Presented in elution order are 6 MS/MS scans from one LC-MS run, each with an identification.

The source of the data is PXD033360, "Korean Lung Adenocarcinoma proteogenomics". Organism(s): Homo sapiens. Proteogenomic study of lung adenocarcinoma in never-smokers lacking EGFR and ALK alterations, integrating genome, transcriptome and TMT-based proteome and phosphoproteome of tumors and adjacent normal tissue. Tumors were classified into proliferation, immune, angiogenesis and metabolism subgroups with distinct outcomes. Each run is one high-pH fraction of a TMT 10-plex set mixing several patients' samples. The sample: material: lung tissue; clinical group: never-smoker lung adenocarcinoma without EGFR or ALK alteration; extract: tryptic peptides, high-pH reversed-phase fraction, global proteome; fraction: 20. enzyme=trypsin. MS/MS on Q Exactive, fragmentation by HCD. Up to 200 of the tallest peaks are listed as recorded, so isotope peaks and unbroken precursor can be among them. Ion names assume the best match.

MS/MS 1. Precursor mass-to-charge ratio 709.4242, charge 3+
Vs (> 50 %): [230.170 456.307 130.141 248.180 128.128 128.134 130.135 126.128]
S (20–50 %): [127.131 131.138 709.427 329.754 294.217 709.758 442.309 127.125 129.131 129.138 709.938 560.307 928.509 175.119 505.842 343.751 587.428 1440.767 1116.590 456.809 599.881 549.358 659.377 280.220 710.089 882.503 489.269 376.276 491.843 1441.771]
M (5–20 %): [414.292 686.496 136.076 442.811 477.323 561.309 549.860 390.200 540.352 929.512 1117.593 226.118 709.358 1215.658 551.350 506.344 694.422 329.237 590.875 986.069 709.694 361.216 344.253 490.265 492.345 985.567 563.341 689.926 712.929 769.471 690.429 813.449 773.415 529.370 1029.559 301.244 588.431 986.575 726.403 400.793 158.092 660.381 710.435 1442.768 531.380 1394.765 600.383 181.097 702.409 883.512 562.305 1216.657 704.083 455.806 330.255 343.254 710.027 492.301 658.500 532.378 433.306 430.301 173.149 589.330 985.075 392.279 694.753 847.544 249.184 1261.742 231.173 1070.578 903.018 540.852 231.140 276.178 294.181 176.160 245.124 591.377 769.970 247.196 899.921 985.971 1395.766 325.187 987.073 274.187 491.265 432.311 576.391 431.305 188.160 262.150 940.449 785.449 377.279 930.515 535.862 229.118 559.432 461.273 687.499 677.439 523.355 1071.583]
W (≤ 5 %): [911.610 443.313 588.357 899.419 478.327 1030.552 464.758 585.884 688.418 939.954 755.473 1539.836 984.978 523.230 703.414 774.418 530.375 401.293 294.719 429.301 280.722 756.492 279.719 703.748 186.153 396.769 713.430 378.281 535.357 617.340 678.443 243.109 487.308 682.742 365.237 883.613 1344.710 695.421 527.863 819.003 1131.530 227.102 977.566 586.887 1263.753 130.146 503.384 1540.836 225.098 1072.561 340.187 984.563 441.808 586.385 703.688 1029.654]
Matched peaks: 126.128 reporter ion; 127.125 reporter ion; 127.131 reporter ion; 128.128 reporter ion; 128.134 reporter ion; 129.131 reporter ion; 129.138 reporter ion; 130.135 reporter ion; 130.141 reporter ion; 130.146 reporter ion; 131.138 reporter ion; 158.092 y1-NH3; 175.119 y1; 230.170 cleaved tag; 231.173 cleaved tag isotope; 245.124 y2-NH3; 262.150 y2; 294.217 b1 2+; 294.719 b1 2+ isotope; 325.187 internal VPQ; 340.187 internal PT[Formyl]L; 343.751 b2 2+; 344.253 b2 2+ isotope; 361.216 y3; 392.279 b3 2+; 456.307 b4 2+; 456.809 b4 2+ isotope; 464.758 y8 2+; 490.265 y4; 491.265 y4 isotope; 505.842 b5 2+; 506.344 b5 2+ isotope; 540.352 b6-H2O 2+; 540.852 b6-H2O 2+ isotope; 549.358 b6 2+; 549.860 b6 2+ isotope; 559.432 a1; 587.428 b1; 588.431 b1 isotope; 589.330 y5; 590.875 b7-H2O 2+; 591.377 b7-H2O 2+ isotope; 599.881 b7 2+; 600.383 b7 2+ isotope; 658.500 a2; 686.496 b2; 687.499 b2 isotope; 702.409 y6; 703.414 y6 isotope; 709.427 precursor 3+; 709.758 precursor 3+ isotope; 710.089 precursor 3+ 2nd isotope; 712.929 b9 2+; 713.430 b9 2+ isotope; 769.471 b10 2+; 769.970 b10 2+ isotope; 813.449 y7-H2O; 819.003 b11 2+; 883.613 a4; 911.610 b4; 928.509 y8; 929.512 y8 isotope; 930.515 y8 2nd isotope; 1029.559 y9; 1116.590 y10; 1117.593 y10 isotope; 1215.658 y11; 1216.657 y11 isotope; 1440.767 y13; 1441.771 y13 isotope; 1442.768 y13 2nd isotope; 1539.836 y14; 1540.836 y14 isotope
Matches: {"[TMT6plex]-K[TMT6plex]VPQVSTPT[Formyl]LVEVSR": "85%"}

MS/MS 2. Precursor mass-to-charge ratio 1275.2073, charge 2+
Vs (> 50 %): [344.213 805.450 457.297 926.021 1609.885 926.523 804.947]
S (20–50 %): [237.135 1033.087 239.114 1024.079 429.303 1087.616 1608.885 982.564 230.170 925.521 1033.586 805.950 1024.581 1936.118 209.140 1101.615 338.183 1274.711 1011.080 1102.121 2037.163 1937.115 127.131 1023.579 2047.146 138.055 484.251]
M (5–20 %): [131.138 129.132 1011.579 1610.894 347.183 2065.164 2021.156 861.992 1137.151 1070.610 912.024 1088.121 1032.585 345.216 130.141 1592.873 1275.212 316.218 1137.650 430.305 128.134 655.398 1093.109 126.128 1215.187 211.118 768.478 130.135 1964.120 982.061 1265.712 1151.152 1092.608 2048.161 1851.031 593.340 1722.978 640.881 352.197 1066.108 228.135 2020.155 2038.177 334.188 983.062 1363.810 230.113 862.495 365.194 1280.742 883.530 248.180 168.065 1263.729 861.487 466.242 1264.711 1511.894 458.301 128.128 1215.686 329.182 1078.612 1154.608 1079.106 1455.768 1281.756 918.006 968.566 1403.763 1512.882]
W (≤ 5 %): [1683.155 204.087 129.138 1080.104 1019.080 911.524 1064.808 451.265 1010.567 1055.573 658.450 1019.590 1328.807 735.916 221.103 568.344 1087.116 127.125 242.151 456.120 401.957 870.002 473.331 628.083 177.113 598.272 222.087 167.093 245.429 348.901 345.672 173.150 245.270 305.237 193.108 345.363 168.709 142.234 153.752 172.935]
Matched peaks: 126.128 reporter ion; 127.125 reporter ion; 127.131 reporter ion; 128.128 reporter ion; 128.134 reporter ion; 129.132 reporter ion; 129.138 reporter ion; 130.135 reporter ion; 130.141 reporter ion; 131.138 reporter ion; 209.140 internal HV-CO; 211.118 internal TH-CO; 221.103 internal TH-H2O; 228.135 internal IN; 230.113 y2-H2O; 230.170 cleaved tag; 237.135 internal HV; 239.114 internal TH; 316.218 a1; 329.182 y3-H2O; 334.188 internal LTH-H2O; 338.183 internal THV; 344.213 b1; 345.216 b1 isotope; 352.197 internal LTH; 365.194 internal HVQ; 429.303 a2; 430.305 a2 isotope; 451.265 internal LTHV; 457.297 b2; 458.301 b2 isotope; 466.242 y4-H2O; 484.251 y4; 655.398 b4; 768.478 b5; 804.947 b13 2+; 805.450 b13 2+ isotope; 805.950 b13 2+ 2nd isotope; 861.487 b14 2+; 861.992 b14 2+ isotope; 862.495 b14 2+ 2nd isotope; 926.021 b15 2+; 926.523 b15 2+ isotope; 982.564 b16 2+; 983.062 b16 2+ isotope; 1024.079 b17-H2O 2+; 1024.581 b17-H2O 2+ isotope; 1033.087 b17 2+; 1033.586 b17 2+ isotope; 1092.608 b18-H2O 2+; 1093.109 b18-NH3 2+; 1101.615 b18 2+; 1102.121 b18 2+ isotope; 1151.152 b19 2+; 1215.187 b20 2+; 1215.686 b20 2+ isotope; 1263.729 b9-NH3; 1265.712 precursor-H2O 2+; 1274.711 precursor 2+; 1275.212 precursor 2+ isotope; 1280.742 b9; 1281.756 b9 isotope; 1608.885 b13; 1609.885 b13 isotope; 1610.894 b13 2nd isotope; 1851.031 b15; 1936.118 a16; 1937.115 a16 isotope; 1964.120 b16; 2037.163 a17; 2038.177 a17 isotope; 2047.146 b17-H2O; 2048.161 b17-H2O isotope; 2065.164 b17
Matches: {"[TMT6plex]-NLPTINRLEVGGDIQ[Deamidated]LTHVQT as its M+1 isotope": "90%"}

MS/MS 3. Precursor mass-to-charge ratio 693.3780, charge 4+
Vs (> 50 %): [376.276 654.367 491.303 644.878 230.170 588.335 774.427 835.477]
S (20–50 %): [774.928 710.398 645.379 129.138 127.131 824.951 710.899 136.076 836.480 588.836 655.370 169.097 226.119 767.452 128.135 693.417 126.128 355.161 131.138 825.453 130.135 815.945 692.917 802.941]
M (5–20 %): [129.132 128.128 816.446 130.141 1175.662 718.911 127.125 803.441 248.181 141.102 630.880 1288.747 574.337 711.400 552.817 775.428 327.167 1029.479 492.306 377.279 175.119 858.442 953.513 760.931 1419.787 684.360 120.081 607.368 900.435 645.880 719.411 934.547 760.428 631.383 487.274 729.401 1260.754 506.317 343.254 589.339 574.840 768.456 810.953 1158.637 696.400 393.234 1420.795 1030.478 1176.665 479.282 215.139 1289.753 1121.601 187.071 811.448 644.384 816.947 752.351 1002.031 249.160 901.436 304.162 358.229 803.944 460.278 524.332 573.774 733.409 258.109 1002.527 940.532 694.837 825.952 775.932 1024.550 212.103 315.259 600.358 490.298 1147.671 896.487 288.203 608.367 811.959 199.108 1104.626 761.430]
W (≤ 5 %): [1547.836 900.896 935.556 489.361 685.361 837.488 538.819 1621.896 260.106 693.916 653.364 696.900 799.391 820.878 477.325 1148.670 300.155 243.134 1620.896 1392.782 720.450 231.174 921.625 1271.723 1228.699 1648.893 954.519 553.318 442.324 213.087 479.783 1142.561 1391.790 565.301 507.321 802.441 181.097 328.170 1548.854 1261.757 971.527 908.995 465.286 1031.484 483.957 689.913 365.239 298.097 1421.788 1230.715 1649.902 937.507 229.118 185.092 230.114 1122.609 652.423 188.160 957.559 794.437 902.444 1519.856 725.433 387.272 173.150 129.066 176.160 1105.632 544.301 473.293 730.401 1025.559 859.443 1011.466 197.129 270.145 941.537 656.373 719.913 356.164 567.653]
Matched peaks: 120.081 imm. F; 126.128 reporter ion; 127.125 reporter ion; 127.131 reporter ion; 128.128 reporter ion; 128.135 reporter ion; 129.066 internal AG; 129.132 reporter ion; 129.138 reporter ion; 130.135 reporter ion; 130.141 reporter ion; 131.138 reporter ion; 136.076 imm. Y; 141.102 internal PA-CO; 169.097 internal PA; 181.097 internal TP-H2O; 187.071 internal GE; 199.108 internal TP; 212.103 internal QT-H2O; 215.139 internal EL-CO; 226.119 internal PAG; 230.114 internal QT; 230.170 cleaved tag; 231.174 cleaved tag isotope; 243.134 internal EL; 258.109 internal AGE; 260.106 internal MQ; 270.145 internal TPA; 300.155 internal GEL; 315.259 a1; 327.167 internal QTP; 328.170 internal QTP isotope; 343.254 b1; 355.161 internal PAGE; 356.164 internal PAGE isotope; 376.276 y1; 377.279 y1 isotope; 442.324 b2; 473.293 y2-H2O; 479.282 b6 2+; 479.783 b6 2+ isotope; 491.303 y2; 492.306 y2 isotope; 544.301 b7-NH3 2+; 552.817 b7 2+; 553.318 b7 2+ isotope; 588.335 b8 2+; 588.836 b8 2+ isotope; 589.339 b8 2+ 2nd isotope; 644.878 b9 2+; 645.379 b9 2+ isotope; 645.880 b9 2+ 2nd isotope; 654.367 y3; 655.370 y3 isotope; 656.373 y3 2nd isotope; 710.398 b10 2+; 710.899 b10 2+ isotope; 711.400 b10 2+ 2nd isotope; 767.452 y4; 768.456 y4 isotope; 774.427 b11 2+; 774.928 b11 2+ isotope; 775.428 b11 2+ 2nd isotope; 775.932 b11 2+ 3rd isotope; 815.945 b12-H2O 2+; 816.446 b12-H2O 2+ isotope; 816.947 b12-H2O 2+ 2nd isotope; 824.951 b12 2+; 825.453 b12 2+ isotope; 825.952 b12 2+ 2nd isotope; 896.487 y5; 908.995 b14 2+; 937.507 b15 2+; 940.532 b6-NH3; 941.537 b6-NH3 isotope; 953.513 y6; 954.519 y6 isotope; 957.559 b6; 1002.031 b16 2+; 1002.527 b16 2+ isotope; 1024.550 y7; 1025.559 y7 isotope; 1104.626 b7; 1105.632 b7 isotope; 1121.601 y8; 1122.609 y8 isotope; 1147.671 a8; 1148.670 a8 isotope; 1158.637 b8-NH3; 1175.662 b8; 1176.665 b8 isotope; 1260.754 a9; 1261.757 a9 isotope; 1271.723 b9-NH3; 1288.747 b9; 1289.753 b9 isotope; 1391.790 a10; 1392.782 a10 isotope; 1419.787 b10; 1420.795 b10 isotope; 1421.788 b10 2nd isotope; 1519.856 a11; 1547.836 b11; 1620.896 a12; 1621.896 a12 isotope; 1648.893 b12; 1649.902 b12 isotope
Matches: {"[TMT6plex]-LVTREEFAIMQTPAGELYDK[TMT6plex] as its M+1 isotope": "99%"}

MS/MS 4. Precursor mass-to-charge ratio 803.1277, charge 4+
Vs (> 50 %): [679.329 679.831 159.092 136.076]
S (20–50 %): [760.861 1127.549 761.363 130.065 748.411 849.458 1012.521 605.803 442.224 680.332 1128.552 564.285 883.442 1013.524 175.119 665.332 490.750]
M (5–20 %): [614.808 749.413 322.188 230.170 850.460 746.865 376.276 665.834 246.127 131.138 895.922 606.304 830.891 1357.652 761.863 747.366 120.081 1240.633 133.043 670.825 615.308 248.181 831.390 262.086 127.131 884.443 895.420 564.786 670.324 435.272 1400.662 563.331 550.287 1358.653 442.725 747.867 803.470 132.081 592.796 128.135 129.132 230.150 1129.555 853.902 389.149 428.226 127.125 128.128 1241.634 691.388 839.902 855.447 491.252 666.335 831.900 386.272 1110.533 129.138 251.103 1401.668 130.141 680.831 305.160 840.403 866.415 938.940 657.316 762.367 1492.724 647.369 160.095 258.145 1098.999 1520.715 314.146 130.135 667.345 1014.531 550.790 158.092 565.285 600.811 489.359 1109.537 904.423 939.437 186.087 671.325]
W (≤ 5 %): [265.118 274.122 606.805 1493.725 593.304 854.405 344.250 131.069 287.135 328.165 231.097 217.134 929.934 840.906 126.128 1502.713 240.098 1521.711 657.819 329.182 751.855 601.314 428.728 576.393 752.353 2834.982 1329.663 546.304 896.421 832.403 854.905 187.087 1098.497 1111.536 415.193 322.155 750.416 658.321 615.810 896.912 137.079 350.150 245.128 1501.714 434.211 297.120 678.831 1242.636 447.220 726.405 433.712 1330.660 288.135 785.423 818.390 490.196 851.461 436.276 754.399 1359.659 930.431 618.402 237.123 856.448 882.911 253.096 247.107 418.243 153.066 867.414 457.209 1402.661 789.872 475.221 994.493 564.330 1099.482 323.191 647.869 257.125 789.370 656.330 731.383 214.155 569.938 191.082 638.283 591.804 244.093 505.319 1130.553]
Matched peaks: 120.081 imm. F; 126.128 reporter ion; 127.125 reporter ion; 127.131 reporter ion; 128.128 reporter ion; 128.135 reporter ion; 129.132 reporter ion; 129.138 reporter ion; 130.135 reporter ion; 130.141 reporter ion; 131.138 reporter ion; 133.043 imm. C(cam); 136.076 imm. Y; 137.079 imm. Y isotope; 158.092 y1-NH3; 159.092 imm. W; 160.095 imm. W isotope; 175.119 y1; 186.087 internal GQ; 217.134 internal PF-CO; 230.170 cleaved tag; 231.097 internal TE; 237.123 internal YT-CO; 245.128 internal PF; 246.127 internal C[Carbamidomethyl]I-CO; 247.107 internal YT-H2O; 257.125 internal QQ; 262.086 internal TC[Carbamidomethyl]; 265.118 internal YT; 274.122 internal C[Carbamidomethyl]I; 287.135 internal TGQ; 288.135 internal WT; 305.160 y2-NH3; 314.146 internal GQQ; 322.155 internal YW-CO; 322.188 y2; 323.191 y2 isotope; 350.150 internal YW; 386.272 b1; 389.149 internal C[Carbamidomethyl]ID; 415.193 internal TGQQ; 418.243 y3-NH3; 433.712 b5-NH3 2+; 434.211 b5-NH3 2+ isotope; 435.272 y3; 436.276 y3 isotope; 442.224 b5 2+; 442.725 b5 2+ isotope; 475.221 internal EPFT; 490.196 internal TC[Carbamidomethyl]ID; 490.750 b6 2+; 491.252 b6 2+ isotope; 505.319 b2-H2O; 546.304 y4-NH3; 563.331 y4; 564.285 b7 2+; 564.330 y4 isotope; 564.786 b7 2+ isotope; 565.285 b7 2+ 2nd isotope; 605.803 b8-H2O 2+; 606.304 b8-H2O 2+ isotope; 606.805 b8-H2O 2+ 2nd isotope; 614.808 b8 2+; 615.308 b8 2+ isotope; 615.810 b8 2+ 2nd isotope; 638.283 internal PFTEY; 670.324 b9-H2O 2+; 670.825 b9-H2O 2+ isotope; 671.325 b9-H2O 2+ 2nd isotope; 679.329 b9 2+; 679.831 b9 2+ isotope; 680.332 b9 2+ 2nd isotope; 680.831 b9 2+ 3rd isotope; 691.388 y5; 726.405 a4; 731.383 y6-NH3; 748.411 y6; 749.413 y6 isotope; 750.416 y6 2nd isotope; 751.855 b10-H2O 2+; 752.353 b10-H2O 2+ isotope; 754.399 b4; 760.861 b10 2+; 761.363 b10 2+ isotope; 761.863 b10 2+ 2nd isotope; 762.367 b10 2+ 3rd isotope; 849.458 y7; 850.460 y7 isotope; 851.461 y7 2nd isotope; 853.902 b11 2+; 854.405 b11 2+ isotope; 854.905 b11 2+ 2nd isotope; 855.447 a5; 856.448 a5 isotope; 866.415 b5-NH3; 867.414 b5-NH3 isotope; 883.442 b5; 884.443 b5 isotope; 895.420 b12-H2O 2+; 895.922 b12-H2O 2+ isotope; 896.421 b12-H2O 2+ 2nd isotope; 904.423 b12 2+; 1012.521 y8; 1013.524 y8 isotope; 1014.531 y8 2nd isotope; 1098.497 b15 2+; 1098.999 b15 2+ isotope; 1110.533 b7-NH3; 1111.536 b7-NH3 isotope; 1240.633 y10; 1241.634 y10 isotope; 1242.636 y10 2nd isotope; 1329.663 a9; 1330.660 a9 isotope; 1357.652 b9; 1358.653 b9 isotope; 1359.659 b9 2nd isotope; 1400.662 y11; 1401.668 y11 isotope; 1402.661 y11 2nd isotope; 1492.724 a10; 1493.725 a10 isotope; 1501.714 y12; 1502.713 b10-H2O; 1520.715 b10; 1521.711 b10 isotope
Matches: {"[TMT6plex]-RHC[Carbamidomethyl]AEPFTEYWTC[Carbamidomethyl]IDYTGQQLFR as its M+2 isotope": "99%"}

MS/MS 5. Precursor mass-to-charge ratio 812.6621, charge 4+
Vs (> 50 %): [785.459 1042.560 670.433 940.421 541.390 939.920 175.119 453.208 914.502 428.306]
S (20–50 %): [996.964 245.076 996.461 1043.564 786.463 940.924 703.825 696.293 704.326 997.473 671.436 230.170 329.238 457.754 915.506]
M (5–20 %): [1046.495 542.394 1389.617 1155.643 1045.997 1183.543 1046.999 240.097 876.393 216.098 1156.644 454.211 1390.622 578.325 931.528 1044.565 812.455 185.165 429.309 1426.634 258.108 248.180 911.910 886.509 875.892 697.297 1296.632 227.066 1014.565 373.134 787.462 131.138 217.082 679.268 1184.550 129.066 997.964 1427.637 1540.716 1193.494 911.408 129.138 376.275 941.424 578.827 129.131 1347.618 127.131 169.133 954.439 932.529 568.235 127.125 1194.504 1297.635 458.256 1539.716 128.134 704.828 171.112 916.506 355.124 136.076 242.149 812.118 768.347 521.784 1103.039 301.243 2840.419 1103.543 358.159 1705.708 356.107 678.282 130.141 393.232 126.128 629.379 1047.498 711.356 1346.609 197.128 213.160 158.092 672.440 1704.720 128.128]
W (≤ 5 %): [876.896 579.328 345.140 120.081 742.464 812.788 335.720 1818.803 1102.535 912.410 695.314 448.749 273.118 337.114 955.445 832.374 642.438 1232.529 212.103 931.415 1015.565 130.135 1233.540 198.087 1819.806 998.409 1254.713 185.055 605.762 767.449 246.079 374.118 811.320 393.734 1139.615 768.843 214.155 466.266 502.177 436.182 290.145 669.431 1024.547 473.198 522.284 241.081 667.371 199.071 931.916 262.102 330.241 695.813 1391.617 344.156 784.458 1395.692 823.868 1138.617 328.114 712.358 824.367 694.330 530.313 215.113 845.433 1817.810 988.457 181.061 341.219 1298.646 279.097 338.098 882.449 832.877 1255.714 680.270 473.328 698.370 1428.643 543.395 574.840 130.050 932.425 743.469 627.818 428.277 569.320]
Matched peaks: 126.128 reporter ion; 127.125 reporter ion; 127.131 reporter ion; 128.128 reporter ion; 128.134 reporter ion; 129.066 internal GA; 129.131 reporter ion; 129.138 reporter ion; 130.135 reporter ion; 130.141 reporter ion; 131.138 reporter ion; 136.076 imm. Y; 158.092 y1-NH3; 169.133 internal PV-CO; 171.112 internal LG; 175.119 y1; 185.165 internal VI-CO; 197.128 internal PV; 198.087 internal SQ-H2O; 213.160 internal VI; 214.155 internal QL-CO; 216.098 internal SQ; 217.082 internal ED-CO; 227.066 internal ED-H2O; 230.170 cleaved tag; 240.097 internal EQ-H2O; 242.149 internal QL; 245.076 internal ED; 246.079 internal ED isotope; 258.108 internal EQ; 273.118 y2-NH3; 279.097 internal DY; 290.145 y2; 301.243 a1; 329.238 b1; 330.241 b1 isotope; 341.219 internal QLV; 344.156 internal GASQ; 345.140 internal SQE; 355.124 internal DEQ-H2O; 356.107 internal EDE-H2O; 358.159 internal IED; 373.134 internal DEQ; 374.118 internal EDE; 428.306 b2; 429.309 b2 isotope; 436.182 y3-NH3; 453.208 y3; 454.211 y3 isotope; 502.177 internal EDEQ; 541.390 b3; 542.394 b3 isotope; 543.395 b3 2nd isotope; 568.235 y4; 605.762 y9 2+; 642.438 a4; 670.433 b4; 671.436 b4 isotope; 672.440 b4 2nd isotope; 678.282 y5-H2O; 679.268 y5-NH3; 680.270 y5-NH3 isotope; 695.314 y11-NH3 2+; 695.813 y11-NH3 2+ isotope; 696.293 y5; 697.297 y5 isotope; 703.825 y11 2+; 704.326 y11 2+ isotope; 704.828 y11 2+ 2nd isotope; 711.356 internal PVGRWD; 712.358 internal PVGRWD isotope; 767.449 b5-H2O; 768.347 y12 2+; 768.843 y12 2+ isotope; 785.459 b5; 786.463 b5 isotope; 787.462 b5 2nd isotope; 823.868 y13-NH3 2+; 824.367 y13-NH3 2+ isotope; 832.374 y13 2+; 832.877 y13 2+ isotope; 875.892 y14 2+; 876.393 y14 2+ isotope; 876.896 y14 2+ 2nd isotope; 886.509 a6; 911.408 y15 2+; 911.910 y15 2+ isotope; 912.410 y15 2+ 2nd isotope; 914.502 b6; 915.506 b6 isotope; 916.506 b6 2nd isotope; 931.415 y16-NH3 2+; 931.916 y16-NH3 2+ isotope; 932.425 y16-NH3 2+ 2nd isotope; 939.920 y16 2+; 940.421 y16 2+ isotope; 940.924 y16 2+ 2nd isotope; 941.424 y16 2+ 3rd isotope; 996.461 y17 2+; 996.964 y17 2+ isotope; 997.473 y17 2+ 2nd isotope; 1014.565 a7; 1015.565 a7 isotope; 1024.547 b7-H2O; 1042.560 b7; 1043.564 b7 isotope; 1044.565 b7 2nd isotope; 1045.997 y18 2+; 1046.495 y18 2+ isotope; 1046.999 y18 2+ 2nd isotope; 1047.498 y18 2+ 3rd isotope; 1102.535 y19 2+; 1103.039 y19 2+ isotope; 1103.543 y19 2+ 2nd isotope; 1138.617 b8-NH3; 1139.615 b8-NH3 isotope; 1155.643 b8; 1156.644 b8 isotope; 1193.494 y9-NH3; 1194.504 y9-NH3 isotope; 1254.713 b9; 1255.714 b9 isotope; 1389.617 y11-NH3; 1390.622 y11-NH3 isotope; 1391.617 y11-NH3 2nd isotope
Matches: {"[TMT6plex]-VVIEDEQLVLGASQEPVGRWDQDYDR as its M+2 isotope": "99%"}

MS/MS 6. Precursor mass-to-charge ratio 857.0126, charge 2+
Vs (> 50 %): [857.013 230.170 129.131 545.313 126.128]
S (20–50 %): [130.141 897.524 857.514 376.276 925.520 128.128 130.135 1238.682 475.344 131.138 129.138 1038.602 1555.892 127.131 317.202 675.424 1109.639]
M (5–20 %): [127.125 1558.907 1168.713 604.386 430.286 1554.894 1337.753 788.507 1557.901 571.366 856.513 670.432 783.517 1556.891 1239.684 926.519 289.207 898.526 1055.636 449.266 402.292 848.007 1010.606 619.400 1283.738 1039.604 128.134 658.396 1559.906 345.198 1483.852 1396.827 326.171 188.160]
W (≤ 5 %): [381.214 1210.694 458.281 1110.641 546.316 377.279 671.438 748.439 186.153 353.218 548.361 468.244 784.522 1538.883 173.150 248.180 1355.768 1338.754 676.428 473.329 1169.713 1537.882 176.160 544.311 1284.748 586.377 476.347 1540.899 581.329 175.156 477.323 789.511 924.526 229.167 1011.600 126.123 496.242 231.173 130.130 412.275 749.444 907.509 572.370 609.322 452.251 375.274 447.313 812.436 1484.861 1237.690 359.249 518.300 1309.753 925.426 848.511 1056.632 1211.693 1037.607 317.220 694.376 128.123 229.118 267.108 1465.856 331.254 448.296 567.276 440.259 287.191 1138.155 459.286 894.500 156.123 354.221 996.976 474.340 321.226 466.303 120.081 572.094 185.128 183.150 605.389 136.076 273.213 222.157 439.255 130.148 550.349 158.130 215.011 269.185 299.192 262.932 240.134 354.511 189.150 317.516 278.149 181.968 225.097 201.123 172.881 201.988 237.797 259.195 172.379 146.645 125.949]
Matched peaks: 126.123 reporter ion; 126.128 reporter ion; 127.125 reporter ion; 127.131 reporter ion; 128.123 reporter ion; 128.128 reporter ion; 128.134 reporter ion; 129.131 reporter ion; 129.138 reporter ion; 130.130 reporter ion; 130.135 reporter ion; 130.141 reporter ion; 130.148 reporter ion; 131.138 reporter ion; 185.128 internal IA; 201.123 internal LD-CO; 229.118 internal LD; 230.170 cleaved tag; 231.173 cleaved tag isotope; 289.207 a1; 317.202 b1; 359.249 y1-NH3; 376.276 y1; 377.279 y1 isotope; 381.214 internal LD[Dehydrated]GI; 402.292 a2; 412.275 b2-H2O; 430.286 b2; 475.344 y2; 476.347 y2 isotope; 545.313 b3; 546.316 b3 isotope; 586.377 y3-H2O; 604.386 y3; 605.389 y3 isotope; 658.396 b4; 675.424 y4; 676.428 y4 isotope; 788.507 y5; 789.511 y5 isotope; 812.436 b6; 848.007 precursor-H2O 2+; 848.511 precursor-H2O 2+ isotope; 857.013 precursor 2+; 857.514 precursor 2+ isotope; 897.524 a7; 898.526 a7 isotope; 907.509 b7-H2O; 925.520 b7; 926.519 b7 isotope; 1010.606 a8; 1038.602 b8; 1039.604 b8 isotope; 1055.636 y8; 1056.632 y8 isotope; 1109.639 b9; 1110.641 b9 isotope; 1168.713 y9; 1169.713 y9 isotope; 1210.694 a10; 1211.693 a10 isotope; 1238.682 b10; 1239.684 b10 isotope; 1283.738 y10; 1284.748 y10 isotope; 1309.753 a11; 1337.753 b11; 1338.754 b11 isotope; 1396.827 y11
Matches: {"[TMT6plex]-SLDLD[Dehydrated]GIIAEVK[TMT6plex]": "85%"}